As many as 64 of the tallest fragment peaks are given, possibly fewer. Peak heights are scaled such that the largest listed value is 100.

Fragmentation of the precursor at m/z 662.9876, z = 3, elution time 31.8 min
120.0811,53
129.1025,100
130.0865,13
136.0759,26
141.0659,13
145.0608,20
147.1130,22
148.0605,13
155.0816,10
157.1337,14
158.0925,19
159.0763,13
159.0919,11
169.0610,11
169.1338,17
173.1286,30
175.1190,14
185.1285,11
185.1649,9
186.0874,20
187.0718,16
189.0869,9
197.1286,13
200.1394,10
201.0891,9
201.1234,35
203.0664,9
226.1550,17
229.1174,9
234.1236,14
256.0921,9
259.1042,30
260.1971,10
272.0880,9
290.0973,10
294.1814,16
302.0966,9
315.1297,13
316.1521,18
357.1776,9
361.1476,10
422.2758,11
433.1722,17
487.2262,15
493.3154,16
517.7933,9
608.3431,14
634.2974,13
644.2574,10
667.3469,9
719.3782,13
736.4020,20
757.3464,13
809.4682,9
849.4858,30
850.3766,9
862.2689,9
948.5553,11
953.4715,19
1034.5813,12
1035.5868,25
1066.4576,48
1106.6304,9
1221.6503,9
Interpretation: SGNFSSDADASVIQDAKFK
ID confidence: 0.99
Elemental formula: C85H131N23O32
Calculated monoisotopic mass: 1985.9330 Da
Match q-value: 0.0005
Neutral mass: 1985.941 Da
Peak identities:
120.0811,53 <imm F>
129.1025,100 <y1-H2O>
130.0865,13 <y1-NH3>
136.0759,26 <unknown>
141.0659,13 <unknown>
145.0608,20 <b2>
147.1130,22 <y1>
148.0605,13 <unknown>
155.0816,10 <unknown>
157.1337,14 <unknown>
158.0925,19 <unknown>
159.0763,13 <unknown>
159.0919,11 <unknown>
169.0610,11 <unknown>
169.1338,17 <unknown>
173.1286,30 <unknown>
175.1190,14 <unknown>
185.1285,11 <unknown>
185.1649,9 <unknown>
186.0874,20 <unknown>
187.0718,16 <unknown>
189.0869,9 <unknown>
197.1286,13 <unknown>
200.1394,10 <unknown>
201.0891,9 <unknown>
201.1234,35 <unknown>
203.0664,9 <unknown>
226.1550,17 <unknown>
229.1174,9 <unknown>
234.1236,14 <unknown>
256.0921,9 <unknown>
259.1042,30 <b3>
260.1971,10 <unknown>
272.0880,9 <internal SSD-H2O>
290.0973,10 <internal SSD>
294.1814,16 <y2>
302.0966,9 <internal DAD>
315.1297,13 <internal QDA>
316.1521,18 <unknown>
357.1776,9 <internal IQD>
361.1476,10 <unknown>
422.2758,11 <y3>
433.1722,17 <unknown>
487.2262,15 <unknown>
493.3154,16 <y4>
517.7933,9 <unknown>
608.3431,14 <y5>
634.2974,13 <unknown>
644.2574,10 <unknown>
667.3469,9 <unknown>
719.3782,13 <y6-NH3>
736.4020,20 <y6>
757.3464,13 <unknown>
809.4682,9 <unknown>
849.4858,30 <y7>
850.3766,9 <unknown>
862.2689,9 <unknown>
948.5553,11 <y8>
953.4715,19 <unknown>
1034.5813,12 <unknown>
1035.5868,25 <y9>
1066.4576,48 <unknown>
1106.6304,9 <y10>
1221.6503,9 <y11>

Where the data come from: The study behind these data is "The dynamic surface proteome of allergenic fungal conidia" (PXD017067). The study profiles surface-exposed and secreted proteins of allergenic fungal conidia by trypsin shaving, comparing the Aspergillus fumigatus surface proteome across growth temperatures and germination stages, and extends the comparison to Alternaria alternata, Penicillium rubens and Cladosporium herbarum. Sample conditions: organism: Alternaria alternata; material: resting conidia. Proteolysis: trypsin. Spectrometer: Q Exactive.